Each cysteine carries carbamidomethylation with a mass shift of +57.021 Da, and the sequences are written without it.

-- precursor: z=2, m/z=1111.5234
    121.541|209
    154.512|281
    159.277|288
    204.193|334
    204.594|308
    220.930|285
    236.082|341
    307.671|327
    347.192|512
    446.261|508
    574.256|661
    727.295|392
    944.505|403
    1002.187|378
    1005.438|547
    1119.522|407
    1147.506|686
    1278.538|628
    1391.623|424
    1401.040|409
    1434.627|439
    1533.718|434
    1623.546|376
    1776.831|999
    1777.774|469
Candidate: ADRDEASPYAAMLAAQDVAEK (fairly confident, 90%)
Modified residues: none; Formula: C93H148N26O35S; Precursor mass error: +0.1 ppm; Bond coverage: 7 of 20
Peak assignments: y3 at 347.192, y4 at 446.261, b11^2+ at 574.256, b7-H2O at 727.295, y9 at 944.505, b9 at 1005.438, b11 at 1147.506, b12 at 1278.538, b13 at 1391.623, b15 at 1533.718

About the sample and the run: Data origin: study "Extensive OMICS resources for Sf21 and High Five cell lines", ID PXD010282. The study covers Spodoptera frugiperda and Trichoplusia ni. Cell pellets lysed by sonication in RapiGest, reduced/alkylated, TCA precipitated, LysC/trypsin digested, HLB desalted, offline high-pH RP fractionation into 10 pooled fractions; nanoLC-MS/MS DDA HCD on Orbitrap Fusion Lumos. The sample: strain: High Five; material: cells; extract: tryptic peptides, high pH reversed-phase prefractionated; method: MaxQuant Andromeda peak list, HCD FTMS. Digest: trypsin. Note that fragments of known charge are reported as if singly charged.